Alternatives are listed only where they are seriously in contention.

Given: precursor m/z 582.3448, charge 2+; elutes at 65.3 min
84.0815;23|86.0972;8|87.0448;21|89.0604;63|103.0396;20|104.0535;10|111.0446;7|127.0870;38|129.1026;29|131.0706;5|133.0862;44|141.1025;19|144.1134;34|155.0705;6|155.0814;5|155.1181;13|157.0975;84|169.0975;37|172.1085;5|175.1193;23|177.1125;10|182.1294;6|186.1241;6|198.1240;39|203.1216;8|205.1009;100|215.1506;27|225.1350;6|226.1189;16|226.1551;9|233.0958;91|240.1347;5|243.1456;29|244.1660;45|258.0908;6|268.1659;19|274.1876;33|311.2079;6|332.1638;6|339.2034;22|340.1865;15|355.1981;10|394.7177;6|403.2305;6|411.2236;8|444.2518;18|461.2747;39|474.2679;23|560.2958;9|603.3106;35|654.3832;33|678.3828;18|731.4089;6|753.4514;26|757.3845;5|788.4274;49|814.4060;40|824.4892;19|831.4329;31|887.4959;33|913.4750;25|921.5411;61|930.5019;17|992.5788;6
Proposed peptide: K[Carbamyl]APAVAPIEPK
Match confidence: 90%
Precursor mass error: +3.5 ppm
Explained intensity: 32%
Order taken from the database: A6-E9, P10-K11
Identified fragments: K-NH3 immonium at 84.0815, L/I immonium at 86.0972, y1-H2O at 129.1026, a1 at 144.1134, a2 at 215.1506, b2-H2O at 225.1350, b2-NH3 at 226.1189, y2-H2O at 226.1551, APA internal at 240.1347, b2 at 243.1456, y2 at 244.1660, PAV internal at 268.1659, APAV internal at 339.2034, PIE internal at 340.1865, y3-H2O at 355.1981, APIE internal at 411.2236, y9²⁺ at 461.2747, y6 at 654.3832, y7 at 753.4514, y8 at 824.4892, y9 at 921.5411, y10 at 992.5788

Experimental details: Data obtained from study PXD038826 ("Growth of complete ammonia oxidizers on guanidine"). The analysed material came from Candidatus Nitrospira inopinata. The proteins had been digested by trypsin. Instrument: Q Exactive HF, HCD.